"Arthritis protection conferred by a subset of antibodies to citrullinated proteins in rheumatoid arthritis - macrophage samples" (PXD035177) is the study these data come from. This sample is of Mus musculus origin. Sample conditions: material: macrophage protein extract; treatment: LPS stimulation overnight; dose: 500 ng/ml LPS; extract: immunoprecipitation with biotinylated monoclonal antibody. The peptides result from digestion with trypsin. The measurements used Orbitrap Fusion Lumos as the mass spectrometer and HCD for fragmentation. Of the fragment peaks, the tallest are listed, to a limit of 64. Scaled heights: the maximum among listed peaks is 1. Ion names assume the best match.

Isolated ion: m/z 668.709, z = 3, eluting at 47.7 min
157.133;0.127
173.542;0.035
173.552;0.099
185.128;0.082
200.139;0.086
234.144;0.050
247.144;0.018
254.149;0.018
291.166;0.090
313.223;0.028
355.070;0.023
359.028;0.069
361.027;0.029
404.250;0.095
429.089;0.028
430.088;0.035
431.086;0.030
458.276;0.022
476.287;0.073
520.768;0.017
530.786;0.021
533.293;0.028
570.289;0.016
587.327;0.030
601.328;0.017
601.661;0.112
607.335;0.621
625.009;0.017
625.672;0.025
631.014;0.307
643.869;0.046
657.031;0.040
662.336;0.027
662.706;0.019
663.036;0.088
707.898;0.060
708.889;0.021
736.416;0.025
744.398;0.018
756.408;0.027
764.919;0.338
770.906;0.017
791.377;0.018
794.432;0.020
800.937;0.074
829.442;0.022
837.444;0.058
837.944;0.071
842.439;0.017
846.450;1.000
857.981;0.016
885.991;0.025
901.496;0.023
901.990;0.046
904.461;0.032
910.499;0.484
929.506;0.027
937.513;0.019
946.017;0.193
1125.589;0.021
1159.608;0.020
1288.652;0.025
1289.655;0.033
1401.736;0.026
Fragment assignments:
  234.144 y2
  291.166 y3
  404.250 y4
  533.293 y5
  662.336 y6
  791.377 y7
  904.461 y8
  530.786 y9++
  587.327 y10++
  643.869 y11++
  707.898 y12++
  764.919 y13++
  846.450 y14++
  910.499 y15++
  607.335 y15+++
  946.017 y16++
  631.014 y16+++
  185.128 b2
  313.223 b3
  476.287 b4
  736.416 b12++
  800.937 b13++
  885.991 b15++
  929.506 b16++
  756.408 y13-NH3++
  837.444 y14-H2O++
  837.944 y14-NH3++
  901.496 y15-H2O++
  901.990 y15-NH3++
  458.276 b4-H2O
  157.133 a2
  662.706 parent-H2O+++
  663.036 parent-NH3+++
  200.139 int AK
Call: LAKYNQILRIEEELGSK (near certain)
Modified residues: none; Bonds covered: 16 of 16; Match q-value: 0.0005; From protein: Alpha-enolase (Eno1, P17182); Species: Mus musculus; Neutral mass: 2003.105 Da; Order not fixed by the main ion series: none